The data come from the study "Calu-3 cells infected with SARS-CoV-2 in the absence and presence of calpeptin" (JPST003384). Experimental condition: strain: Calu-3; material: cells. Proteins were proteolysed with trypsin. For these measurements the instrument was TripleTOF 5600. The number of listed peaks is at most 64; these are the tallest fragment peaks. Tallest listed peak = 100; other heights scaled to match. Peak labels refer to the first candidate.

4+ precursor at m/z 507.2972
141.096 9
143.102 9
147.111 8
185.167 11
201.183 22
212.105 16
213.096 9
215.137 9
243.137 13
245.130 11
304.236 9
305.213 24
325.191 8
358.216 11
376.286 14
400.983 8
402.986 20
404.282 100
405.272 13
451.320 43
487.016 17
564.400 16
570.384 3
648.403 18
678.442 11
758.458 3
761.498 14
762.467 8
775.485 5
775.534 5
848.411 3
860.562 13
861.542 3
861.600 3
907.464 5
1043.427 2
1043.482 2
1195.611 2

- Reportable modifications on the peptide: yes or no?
  Yes. The peptide carries the following: an iTRAQ 8-plex tag on the N-terminus, methylthio (MMTS) blocking on C8 and an iTRAQ 8-plex tag on K12.

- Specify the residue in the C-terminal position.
  It is lysine (K).

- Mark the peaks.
  212.105 = int. PN; 245.130 = int. PF; 305.213 = cleaved tag; 376.286 = a1; 404.282 = b1; 451.320 = y1; 564.400 = y2; 648.403 = b3; 678.442 = y3; 758.458 = y4-NH3; 761.498 = b4; 775.485 = y4; 860.562 = b5; 907.464 = y5-NH3

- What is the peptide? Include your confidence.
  {"(itraq8)-VPFLVLEC(mmts)PNLK(itraq8)": "99%"}